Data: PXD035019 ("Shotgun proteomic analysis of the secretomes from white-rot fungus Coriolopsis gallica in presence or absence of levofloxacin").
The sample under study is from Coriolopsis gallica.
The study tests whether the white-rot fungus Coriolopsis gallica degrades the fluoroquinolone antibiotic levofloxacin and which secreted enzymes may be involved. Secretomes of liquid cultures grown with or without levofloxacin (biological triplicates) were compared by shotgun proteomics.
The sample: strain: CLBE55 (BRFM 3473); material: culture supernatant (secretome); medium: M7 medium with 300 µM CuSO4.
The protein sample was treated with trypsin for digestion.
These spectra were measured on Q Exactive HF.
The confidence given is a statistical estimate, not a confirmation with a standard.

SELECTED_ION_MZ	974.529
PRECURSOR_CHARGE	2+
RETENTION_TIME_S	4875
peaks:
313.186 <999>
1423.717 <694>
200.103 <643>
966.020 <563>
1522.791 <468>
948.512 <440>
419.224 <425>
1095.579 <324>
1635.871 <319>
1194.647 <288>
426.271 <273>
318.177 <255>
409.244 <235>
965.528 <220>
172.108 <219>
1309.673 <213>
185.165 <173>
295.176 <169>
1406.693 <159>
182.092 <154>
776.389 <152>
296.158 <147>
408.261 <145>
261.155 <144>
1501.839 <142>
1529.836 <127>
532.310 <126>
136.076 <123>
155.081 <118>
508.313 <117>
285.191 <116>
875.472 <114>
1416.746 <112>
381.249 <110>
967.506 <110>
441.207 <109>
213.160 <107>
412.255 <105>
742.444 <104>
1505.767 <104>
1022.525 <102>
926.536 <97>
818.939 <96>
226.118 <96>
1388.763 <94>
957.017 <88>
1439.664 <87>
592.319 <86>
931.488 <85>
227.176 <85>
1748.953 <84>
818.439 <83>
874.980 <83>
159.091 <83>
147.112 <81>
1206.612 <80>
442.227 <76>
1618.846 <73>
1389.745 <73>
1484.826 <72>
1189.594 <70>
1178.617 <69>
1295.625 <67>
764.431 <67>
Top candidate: QAILVNDVFPSPLITGNK and a sodium ion in place of a proton (+21.982 Da), position not fixed by the fragments
P(correct): 0.90
Lower-ranked matches: none
Assignments:
- y1, 147.112
- a2, 172.108
- b2-18, 182.092
- internal-LV-28, 185.165
- b2, 200.103
- internal-LV, 213.160
- internal-IL, 227.176
- y2, 261.155
- a3, 285.191
- b3-18, 295.176
- b3-17, 296.158
- b3, 313.186
- y3, 318.177
- b4-18, 408.261
- b4-17, 409.244
- y4, 419.224
- b4, 426.271
- b5-17, 508.313
- y5, 532.310
- y7, 742.444
- b7, 776.389
- y15^2+, 818.439
- y15^2+ isotope, 818.939
- y16^2+, 874.980
- y16^2+ isotope, 875.472
- y9, 926.536
- precursor-18^2+, 965.528
- precursor-17^2+, 966.020
- b9, 1022.525
- a11, 1178.617
- b11-17, 1189.594
- b11, 1206.612
- y12, 1309.673
- a13, 1388.763
- a13 isotope, 1389.745
- y13-17, 1406.693
- b13, 1416.746
- y13, 1423.717
- a14, 1501.839
- y14-17, 1505.767
- y14, 1522.791
- b14, 1529.836
- y15-17, 1618.846
- y15, 1635.871
- y16, 1748.953